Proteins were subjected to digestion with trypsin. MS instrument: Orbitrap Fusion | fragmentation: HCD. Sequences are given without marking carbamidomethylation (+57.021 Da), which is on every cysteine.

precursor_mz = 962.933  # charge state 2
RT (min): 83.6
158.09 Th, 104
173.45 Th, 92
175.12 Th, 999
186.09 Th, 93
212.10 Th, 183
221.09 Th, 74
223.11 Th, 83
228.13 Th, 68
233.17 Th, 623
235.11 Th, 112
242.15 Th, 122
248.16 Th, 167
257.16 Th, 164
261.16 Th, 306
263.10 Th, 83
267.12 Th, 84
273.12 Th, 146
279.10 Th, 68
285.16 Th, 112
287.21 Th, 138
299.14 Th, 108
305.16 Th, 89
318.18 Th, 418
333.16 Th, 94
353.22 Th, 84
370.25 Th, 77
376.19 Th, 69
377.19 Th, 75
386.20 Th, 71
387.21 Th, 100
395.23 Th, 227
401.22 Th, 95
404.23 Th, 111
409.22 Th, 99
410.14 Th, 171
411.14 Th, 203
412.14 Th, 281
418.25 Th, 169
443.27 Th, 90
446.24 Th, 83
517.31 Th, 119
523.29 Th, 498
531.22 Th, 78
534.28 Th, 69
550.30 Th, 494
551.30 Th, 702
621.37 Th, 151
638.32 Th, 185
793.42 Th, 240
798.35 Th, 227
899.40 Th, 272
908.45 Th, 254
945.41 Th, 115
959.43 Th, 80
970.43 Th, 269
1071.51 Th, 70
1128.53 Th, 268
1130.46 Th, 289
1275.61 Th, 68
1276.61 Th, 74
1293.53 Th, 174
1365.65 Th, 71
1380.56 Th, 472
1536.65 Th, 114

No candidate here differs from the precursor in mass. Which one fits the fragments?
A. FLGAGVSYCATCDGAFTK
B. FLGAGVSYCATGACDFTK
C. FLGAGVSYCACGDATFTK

Select A (FLGAGVSYCATCDGAFTK).

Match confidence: high
Peak identities:
248.16: y2+ +TK
395.23: y3+ +F
523.29: y5+ +GA
638.32: y6+ +D
798.35: y7+ +C
899.40: y8+ +T
970.43: y9+ +A
1130.46: y10+ +C
1293.53: y11+ +Y
1380.56: y12+ +S
1536.65: y14+ +GV
261.16: b2+ +FL
318.18: b3+ +G
446.24: b5+ +AG
233.17: a2+
418.25: a5+
186.09: int(GAG)
228.13: int(AGV)
242.15: int(LGA)
285.16: int(GAGV)